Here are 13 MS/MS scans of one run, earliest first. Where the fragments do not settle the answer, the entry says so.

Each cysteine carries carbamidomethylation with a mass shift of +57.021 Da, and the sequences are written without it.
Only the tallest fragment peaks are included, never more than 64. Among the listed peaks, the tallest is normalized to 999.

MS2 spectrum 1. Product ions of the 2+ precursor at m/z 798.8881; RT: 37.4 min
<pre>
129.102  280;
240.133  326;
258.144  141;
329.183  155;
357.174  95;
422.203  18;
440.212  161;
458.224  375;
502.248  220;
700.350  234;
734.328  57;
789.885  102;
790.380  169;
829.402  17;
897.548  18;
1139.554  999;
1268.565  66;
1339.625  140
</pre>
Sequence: EKAEPAAAEPTPEEK
How sure: 0.90
Molecular formula: C68H109N17O27
Precursor mass error: -3.9 ppm
Matched intensity: 93%
Protein's organism: Pseudomonas putida
Observed mass: 1595.762 Da
Fragment annotation: y1-H2O 129.102; b2-H2O 240.133; b2 258.144; b3 329.183; b4-H2O 440.212; b4 458.224; y4 502.248; y6 700.350; precursor-H2O^2+ 789.885; precursor-NH3^2+ 790.380; y7 829.402; y11 1139.554; y13 1339.625

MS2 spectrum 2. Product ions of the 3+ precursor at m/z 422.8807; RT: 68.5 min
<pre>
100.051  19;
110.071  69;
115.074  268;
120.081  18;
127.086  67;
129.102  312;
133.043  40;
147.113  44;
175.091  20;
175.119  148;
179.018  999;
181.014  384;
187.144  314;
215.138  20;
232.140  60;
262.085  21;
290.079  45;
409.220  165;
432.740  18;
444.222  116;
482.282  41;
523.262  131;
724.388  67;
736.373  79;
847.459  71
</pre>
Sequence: CEIKNVNSFR
How sure: 0.99
Molecular formula: C53H87N17O17S
Precursor mass error: +1.3 ppm
Matched intensity: 19%
Protein's organism: Pseudomonas putida
Observed mass: 1265.620 Da
Fragment annotation: Imm-F 120.081; a1 133.043; y1 175.119; a2 262.085; b2 290.079; y3 409.220; y7^2+ 432.740; y4 523.262; y6 736.373

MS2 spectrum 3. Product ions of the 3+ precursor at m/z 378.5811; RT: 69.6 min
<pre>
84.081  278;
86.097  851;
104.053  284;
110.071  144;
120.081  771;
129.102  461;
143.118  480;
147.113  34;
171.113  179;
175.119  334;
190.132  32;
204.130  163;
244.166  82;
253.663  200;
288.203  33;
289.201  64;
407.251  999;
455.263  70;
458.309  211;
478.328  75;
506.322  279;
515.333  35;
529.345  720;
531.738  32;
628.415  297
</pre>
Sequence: RIHVVAAVIR
How sure: 0.99
Molecular formula: C51H92N18O11
Precursor mass error: +1.9 ppm
Matched intensity: 70%
Protein's organism: Pseudomonas putida
Observed mass: 1132.721 Da
Fragment annotation: Imm-L/I 86.097; Imm-H 110.071; VA-CO internal 143.118; VA internal 171.113; y1 175.119; b3^2+ 204.130; b4^2+ 253.663; y2 288.203; b3 407.251; y4 458.309; a4 478.328; b4 506.322; y5 529.345; y6 628.415

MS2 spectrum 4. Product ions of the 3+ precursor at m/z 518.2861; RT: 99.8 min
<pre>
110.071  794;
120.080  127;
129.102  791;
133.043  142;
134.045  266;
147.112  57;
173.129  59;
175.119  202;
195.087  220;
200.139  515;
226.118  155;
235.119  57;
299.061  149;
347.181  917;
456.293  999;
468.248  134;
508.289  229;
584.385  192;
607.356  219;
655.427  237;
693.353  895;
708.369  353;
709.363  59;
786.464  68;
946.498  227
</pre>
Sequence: HGLTVVCMAKPLAR
How sure: 0.99
Molecular formula: C67H117N21O17S2
Precursor mass error: -0.8 ppm
Matched intensity: 50%
Protein's organism: Pseudomonas putida
Observed mass: 1551.836 Da
Fragment annotation: Imm-H 110.071; Imm-C(cam) 133.043; y1 175.119; b2 195.087; AK internal 200.139; y4 456.293; b5 508.289; y5 584.385; b6 607.356; y6 655.427; y7 786.464; y8 946.498

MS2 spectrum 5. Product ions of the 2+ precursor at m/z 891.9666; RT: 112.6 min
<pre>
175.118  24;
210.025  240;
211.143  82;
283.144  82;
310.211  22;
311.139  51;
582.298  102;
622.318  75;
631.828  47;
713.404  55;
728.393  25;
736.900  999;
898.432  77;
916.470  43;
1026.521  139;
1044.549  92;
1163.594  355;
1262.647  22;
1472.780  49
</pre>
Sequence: FYPLVHNTHESGILR
How sure: 0.90
Molecular formula: C82H123N23O22
Precursor mass error: -1.5 ppm
Matched intensity: 77%
Protein's organism: Pseudomonas putida
Observed mass: 1781.919 Da
Fragment annotation: y1 175.118; PL internal 211.143; a2 283.144; PLV internal 310.211; b2 311.139; y10^2+ 582.298; y11^2+ 631.828; y13-NH3^2+ 728.393; y13^2+ 736.900; y9 1026.521; y10 1163.594; y11 1262.647; y13 1472.780

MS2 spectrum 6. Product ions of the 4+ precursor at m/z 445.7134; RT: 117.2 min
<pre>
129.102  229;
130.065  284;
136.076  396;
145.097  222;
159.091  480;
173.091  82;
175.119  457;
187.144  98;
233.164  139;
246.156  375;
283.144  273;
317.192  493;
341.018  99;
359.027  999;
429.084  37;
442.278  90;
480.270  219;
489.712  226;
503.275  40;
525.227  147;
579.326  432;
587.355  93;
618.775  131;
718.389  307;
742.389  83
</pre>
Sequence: FGHGGGNVHDALDWAAR
How sure: 0.90
Molecular formula: C78H110N26O23
Precursor mass error: +0.4 ppm
Matched intensity: 34%
Protein's organism: Pseudomonas putida
Observed mass: 1778.824 Da
Fragment annotation: Imm-W 159.091; y1 175.119; y2 246.156; y3 317.192; b10^2+ 489.712; y4 503.275; b11^2+ 525.227

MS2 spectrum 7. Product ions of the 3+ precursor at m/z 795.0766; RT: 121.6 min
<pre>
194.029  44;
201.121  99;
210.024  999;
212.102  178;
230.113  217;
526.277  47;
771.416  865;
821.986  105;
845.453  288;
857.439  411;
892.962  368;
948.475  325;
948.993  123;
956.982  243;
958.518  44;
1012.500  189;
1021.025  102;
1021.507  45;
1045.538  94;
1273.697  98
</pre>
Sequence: AASLQQAGDPETAGKLTEQAIQR
How sure: 0.65
Not ruled out: AASLQQAGDPETAGKLTEQALQR 0.25
Mass alone cannot separate the I and L versions.
Observed mass: 2382.208 Da
Fragment annotation (top candidate): SL internal 201.121; b3-H2O 212.102; b3 230.113; y14^2+ 771.416; y7 845.453; y16^2+ 857.439; y17^2+ 892.962; y18-NH3^2+ 948.475; y18^2+ 956.982; y8 958.518; y19-NH3^2+ 1012.500; y19^2+ 1021.025

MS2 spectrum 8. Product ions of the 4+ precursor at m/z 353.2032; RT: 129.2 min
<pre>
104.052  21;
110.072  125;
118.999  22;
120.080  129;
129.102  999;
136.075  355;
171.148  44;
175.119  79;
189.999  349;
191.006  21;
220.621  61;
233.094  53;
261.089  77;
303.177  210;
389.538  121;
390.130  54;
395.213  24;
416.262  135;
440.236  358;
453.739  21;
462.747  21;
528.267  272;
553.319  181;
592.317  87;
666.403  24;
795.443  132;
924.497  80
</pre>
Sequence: LLKMEELLHQR
How sure: 0.99
Molecular formula: C62H108N18O17S
Precursor mass error: -1.7 ppm
Matched intensity: 46%
Protein's organism: Pseudomonas putida
Observed mass: 1408.784 Da
Fragment annotation: Imm-M 104.052; Imm-H 110.072; y1 175.119; y3^2+ 220.621; ME-CO internal 233.094; ME internal 261.089; y2 303.177; MEE internal 390.130; y9^3+ 395.213; y3 440.236; y7-H2O^2+ 453.739; y7^2+ 462.747; y8^2+ 528.267; y4 553.319; y9^2+ 592.317; y5 666.403; y6 795.443; y7 924.497

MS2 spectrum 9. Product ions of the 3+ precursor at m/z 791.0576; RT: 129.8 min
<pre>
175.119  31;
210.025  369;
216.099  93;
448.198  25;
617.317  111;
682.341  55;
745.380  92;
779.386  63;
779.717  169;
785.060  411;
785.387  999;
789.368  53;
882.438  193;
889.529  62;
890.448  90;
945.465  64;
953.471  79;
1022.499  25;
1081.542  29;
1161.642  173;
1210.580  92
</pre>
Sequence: QQAHQALAAEIEQAHQQWQR
How sure: 0.90
Molecular formula: C101H155N35O32
Precursor mass error: -2.9 ppm
Matched intensity: 67%
Protein's organism: Pseudomonas putida
Observed mass: 2370.151 Da
Fragment annotation: y1 175.119; b4-NH3 448.198; y4 617.317; y5 745.380; precursor-H2O^3+ 785.060; precursor-NH3^3+ 785.387; y13-NH3^2+ 789.368; y6 882.438; y16-NH3^2+ 945.465; y7 953.471; y17^2+ 1022.499; y8 1081.542; y9 1210.580

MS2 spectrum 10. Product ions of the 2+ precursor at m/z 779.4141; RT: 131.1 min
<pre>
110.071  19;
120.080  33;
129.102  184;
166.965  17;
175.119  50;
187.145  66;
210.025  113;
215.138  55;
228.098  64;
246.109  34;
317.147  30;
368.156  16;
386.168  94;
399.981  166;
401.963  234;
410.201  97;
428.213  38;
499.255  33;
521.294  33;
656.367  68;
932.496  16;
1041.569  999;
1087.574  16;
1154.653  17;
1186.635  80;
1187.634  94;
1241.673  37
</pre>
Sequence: SSAASIPLNIEAQTR
How sure: 0.90
Molecular formula: C65H112N20O24
Precursor mass error: -1.4 ppm
Matched intensity: 53%
Protein's organism: Pseudomonas putida
Observed mass: 1556.814 Da
Fragment annotation: y1 175.119; b3-H2O 228.098; b3 246.109; b4 317.147; b5-H2O 386.168; NIEA internal 428.213; b6-H2O 499.255; y9^2+ 521.294; y9 1041.569; y10 1154.653; y11 1241.673

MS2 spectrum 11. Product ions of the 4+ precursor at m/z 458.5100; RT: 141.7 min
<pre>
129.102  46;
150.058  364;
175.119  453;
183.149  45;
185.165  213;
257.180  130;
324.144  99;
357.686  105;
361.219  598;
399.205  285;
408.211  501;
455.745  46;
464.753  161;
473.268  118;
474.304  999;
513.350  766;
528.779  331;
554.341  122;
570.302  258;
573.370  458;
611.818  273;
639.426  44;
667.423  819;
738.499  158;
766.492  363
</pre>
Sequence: RGYSIHTLQTTVLSVR
How sure: 0.99
Molecular formula: C80H135N25O24
Precursor mass error: -0.2 ppm
Matched intensity: 54%
Protein's organism: Pseudomonas putida
Observed mass: 1830.011 Da
Fragment annotation: y1 175.119; b6^2+ 357.686; y3 361.219; b7-H2O^2+ 399.205; b7^2+ 408.211; b8-H2O^2+ 455.745; b8^2+ 464.753; y4 474.304; b9^2+ 528.779; b10-H2O^2+ 570.302; y5 573.370

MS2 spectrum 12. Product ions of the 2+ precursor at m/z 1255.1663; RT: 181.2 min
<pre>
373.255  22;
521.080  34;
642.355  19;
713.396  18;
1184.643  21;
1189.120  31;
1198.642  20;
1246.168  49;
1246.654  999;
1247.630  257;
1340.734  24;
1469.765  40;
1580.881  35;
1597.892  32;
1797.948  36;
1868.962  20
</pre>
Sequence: AKDVLNAAEKEGVMVLQAGPDVVR
How sure: 0.90
Molecular formula: C108H185N31O35S
Precursor mass error: -7.6 ppm
Matched intensity: 74%
Protein's organism: Pseudomonas putida
Observed mass: 2508.318 Da
Fragment annotation: y3 373.255; y6 642.355; y7 713.396; y11 1184.643; precursor-H2O^2+ 1246.168; precursor-NH3^2+ 1246.654; y13 1340.734; y14 1469.765; y17 1797.948

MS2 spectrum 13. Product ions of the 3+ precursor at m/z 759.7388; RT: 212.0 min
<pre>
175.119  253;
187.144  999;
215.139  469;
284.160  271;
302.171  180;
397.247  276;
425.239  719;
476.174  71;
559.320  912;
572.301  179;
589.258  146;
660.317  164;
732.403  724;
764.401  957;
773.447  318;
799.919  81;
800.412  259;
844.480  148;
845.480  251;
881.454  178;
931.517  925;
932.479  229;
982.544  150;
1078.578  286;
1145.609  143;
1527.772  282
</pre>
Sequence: TLSLTYAPGEVYHLPAEFLR
How sure: 0.90
Molecular formula: C107H161N25O30
Precursor mass error: +4.6 ppm
Matched intensity: 52%
Protein's organism: Pseudomonas putida
Observed mass: 2276.195 Da
Fragment annotation: y1 175.119; a2 187.144; b2 215.139; b3-H2O 284.160; b3 302.171; b4-H2O 397.247; y6 732.403; y13^2+ 764.401; y14^2+ 799.919; y7 845.480; y15^2+ 881.454; y8 982.544; y9 1145.609

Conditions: The biological source of the sample is Pseudomonas putida KT2440. Experimental condition: strain: PaW85 (KT2440 isogenic); material: whole cells; genotype: wild type; medium: M9 glucose + casamino acids; time: mid-log phase. Protein cleavage by trypsin. Recorded on LTQ Orbitrap XL.